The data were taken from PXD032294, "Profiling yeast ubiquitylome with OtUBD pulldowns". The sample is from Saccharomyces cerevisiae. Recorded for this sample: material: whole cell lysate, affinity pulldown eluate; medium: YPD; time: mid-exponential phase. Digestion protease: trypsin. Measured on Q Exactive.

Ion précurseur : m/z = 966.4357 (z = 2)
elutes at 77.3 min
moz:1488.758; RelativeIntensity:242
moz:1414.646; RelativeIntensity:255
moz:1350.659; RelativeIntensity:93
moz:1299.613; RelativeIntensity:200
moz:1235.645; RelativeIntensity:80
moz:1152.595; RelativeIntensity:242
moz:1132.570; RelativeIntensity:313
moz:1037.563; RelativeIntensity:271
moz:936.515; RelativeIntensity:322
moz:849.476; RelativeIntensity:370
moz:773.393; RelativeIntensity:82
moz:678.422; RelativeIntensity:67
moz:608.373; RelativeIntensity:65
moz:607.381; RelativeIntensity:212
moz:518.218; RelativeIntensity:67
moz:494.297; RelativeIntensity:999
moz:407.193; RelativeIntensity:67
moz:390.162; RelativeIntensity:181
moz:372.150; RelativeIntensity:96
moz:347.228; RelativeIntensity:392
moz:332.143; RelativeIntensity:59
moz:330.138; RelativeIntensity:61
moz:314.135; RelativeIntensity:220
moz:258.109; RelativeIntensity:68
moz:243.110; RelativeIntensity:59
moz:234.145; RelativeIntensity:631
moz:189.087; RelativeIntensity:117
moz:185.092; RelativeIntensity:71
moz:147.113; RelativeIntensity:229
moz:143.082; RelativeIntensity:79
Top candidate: STSNQDM(ox)DTSGNAIFLSK
Probability correct: 99%
PTMs: oxidation on M7
Formula: C78H126N22O33S
Precursor error: -0.5 ppm
Backbone bonds with an ion: 13 of 17
Species: Saccharomyces cerevisiae
Measured neutral mass: 1930.857 Da
Order not shown by the fragments: S1-T2, S3-N4, D6-M7, G11-N12
Ions assigned:
moz:1488.758; RelativeIntensity:242; id:?
moz:1414.646; RelativeIntensity:255; id:y13
moz:1350.659; RelativeIntensity:93; id:y13-64
moz:1299.613; RelativeIntensity:200; id:?
moz:1235.645; RelativeIntensity:80; id:?
moz:1152.595; RelativeIntensity:242; id:y11
moz:1132.570; RelativeIntensity:313; id:?
moz:1037.563; RelativeIntensity:271; id:y10
moz:936.515; RelativeIntensity:322; id:y9
moz:849.476; RelativeIntensity:370; id:y8
moz:773.393; RelativeIntensity:82; id:?
moz:678.422; RelativeIntensity:67; id:y6
moz:608.373; RelativeIntensity:65; id:?
moz:607.381; RelativeIntensity:212; id:y5
moz:518.218; RelativeIntensity:67; id:b5
moz:494.297; RelativeIntensity:999; id:y4
moz:407.193; RelativeIntensity:67; id:?
moz:390.162; RelativeIntensity:181; id:b4
moz:372.150; RelativeIntensity:96; id:b4-18
moz:347.228; RelativeIntensity:392; id:y3
moz:332.143; RelativeIntensity:59; id:?
moz:330.138; RelativeIntensity:61; id:int(SNQ)
moz:314.135; RelativeIntensity:220; id:?
moz:258.109; RelativeIntensity:68; id:b3-18
moz:243.110; RelativeIntensity:59; id:int(NQ)
moz:234.145; RelativeIntensity:631; id:y2
moz:189.087; RelativeIntensity:117; id:b2
moz:185.092; RelativeIntensity:71; id:?
moz:147.113; RelativeIntensity:229; id:y1
moz:143.082; RelativeIntensity:79; id:?